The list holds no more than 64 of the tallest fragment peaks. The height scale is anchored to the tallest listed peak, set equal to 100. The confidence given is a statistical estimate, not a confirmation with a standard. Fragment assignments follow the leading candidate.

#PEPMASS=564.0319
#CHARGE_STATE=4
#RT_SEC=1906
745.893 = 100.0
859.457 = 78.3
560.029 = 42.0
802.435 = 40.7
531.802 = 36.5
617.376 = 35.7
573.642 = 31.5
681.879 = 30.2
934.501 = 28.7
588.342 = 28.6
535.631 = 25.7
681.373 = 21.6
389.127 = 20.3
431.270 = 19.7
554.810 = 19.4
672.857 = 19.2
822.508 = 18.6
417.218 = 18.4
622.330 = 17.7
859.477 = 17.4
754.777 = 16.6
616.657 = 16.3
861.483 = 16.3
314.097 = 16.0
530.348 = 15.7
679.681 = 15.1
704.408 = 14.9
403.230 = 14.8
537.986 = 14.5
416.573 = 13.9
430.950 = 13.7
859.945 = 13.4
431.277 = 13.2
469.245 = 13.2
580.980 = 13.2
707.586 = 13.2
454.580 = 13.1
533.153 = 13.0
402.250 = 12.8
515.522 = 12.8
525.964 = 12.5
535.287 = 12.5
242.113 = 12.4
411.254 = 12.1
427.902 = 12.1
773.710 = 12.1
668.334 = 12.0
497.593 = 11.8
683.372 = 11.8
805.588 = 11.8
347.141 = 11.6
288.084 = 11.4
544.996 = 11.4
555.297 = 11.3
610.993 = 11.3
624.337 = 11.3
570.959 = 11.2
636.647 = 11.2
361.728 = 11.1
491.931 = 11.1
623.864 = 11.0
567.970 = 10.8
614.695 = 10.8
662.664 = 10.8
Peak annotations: 431.27 [y(3) +KQR]; 530.35 [y(4) +V]; 617.38 [y(5) +S]; 704.41 [y(6) +S]; 403.23 [y(7) 2+ +T]; 934.50 [y(8) +E]; 531.80 [y(9) 2+ +K]; 588.34 [y(10) 2+ +L]; 623.86 [y(11) 2+ +A]; 681.37 [y(12) 2+ +D]; 454.58 [y(12) 3+]; 745.89 [y(13) 2+ +E]; 497.59 [y(13) 3+]; 802.44 [y(14) 2+ +L]; 535.29 [y(14) 3+]; 859.46 [y(15) 2+ +N]; 622.33 [y(16) 3+ +F]; 679.68 [y(18) 3+ +DG]; 389.13 [b(4)]; 672.86 [y(12)-NH3 2+]; 314.10 [b(3)-H2O]; 681.88 [y(12) 2+ isotope]
Suggested sequence: DTDGFNLEDALKETSSVKQR, probability 99%
Molecular formula: C94H153N27O37
Calculated mass: 2252.0921 Da
Precursor error: +2.8 ppm
Protein match: CD99 antigen-like protein 2 (Cd99l2, Q8BIF0)
Protein's organism: Mus musculus
Residues the ladder does not order: D1-T2, D3-G4, K18-R20

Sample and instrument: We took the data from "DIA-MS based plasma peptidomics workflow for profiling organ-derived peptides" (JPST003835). Sample origin: Mus musculus. The sample: material: hippocampus; extract: endogenous peptide extract. The peptides were measured without protease digestion. Note that the instrument was timsTOF HT.